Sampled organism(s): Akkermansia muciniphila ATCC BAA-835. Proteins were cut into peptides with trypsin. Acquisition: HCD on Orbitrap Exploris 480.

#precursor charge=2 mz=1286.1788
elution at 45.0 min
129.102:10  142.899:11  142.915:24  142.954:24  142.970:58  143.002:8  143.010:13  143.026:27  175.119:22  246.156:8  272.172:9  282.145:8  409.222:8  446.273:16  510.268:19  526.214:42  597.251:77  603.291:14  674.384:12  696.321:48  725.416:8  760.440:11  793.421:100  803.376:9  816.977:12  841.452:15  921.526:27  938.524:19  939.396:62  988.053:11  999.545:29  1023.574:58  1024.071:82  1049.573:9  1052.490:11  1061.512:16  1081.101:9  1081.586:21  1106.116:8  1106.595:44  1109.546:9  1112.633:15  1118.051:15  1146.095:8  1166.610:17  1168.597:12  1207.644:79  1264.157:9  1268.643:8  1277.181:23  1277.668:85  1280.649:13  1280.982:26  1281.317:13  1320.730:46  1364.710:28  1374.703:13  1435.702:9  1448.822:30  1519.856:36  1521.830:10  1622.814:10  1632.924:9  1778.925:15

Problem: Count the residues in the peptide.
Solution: 24 residues.

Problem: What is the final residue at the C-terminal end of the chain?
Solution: The residue is arginine (R).

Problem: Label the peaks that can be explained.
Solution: 175.119: y1, 246.156: y2, 282.145: b3, 409.222: y3, 510.268: y4, 526.214: b5, 597.251: b6, 696.321: b7, 760.440: y14²⁺, 793.421: y7, 816.977: y15²⁺, 938.524: y17²⁺, 988.053: y18²⁺, 1023.574: y19²⁺, 1024.071: y19²⁺ M+1, 1049.573: y9, 1052.490: b10, 1106.595: y10, 1207.644: y11, 1277.181: p-H2O²⁺, 1277.668: p-NH3²⁺, 1320.730: y12, 1364.710: b13, 1448.822: y13, 1519.856: y14, 1778.925: b17

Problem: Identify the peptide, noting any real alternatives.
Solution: {"[Gln->pyro-Glu]-QAVEDAVNEIAKITGQKPSVTYAR": "firm"}

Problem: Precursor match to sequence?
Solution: The error is +3.5 ppm relative to the theoretical m/z of 1286.1743.

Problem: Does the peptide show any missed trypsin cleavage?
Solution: The peptide has 1, after K12.

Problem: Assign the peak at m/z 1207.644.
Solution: m/z 1207.644 is identified as y11, representing the last 11 residues (TGQKPSVTYAR), charge 1+.

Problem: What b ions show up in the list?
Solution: b3, b5, b6, b7, b10, b13 and b17.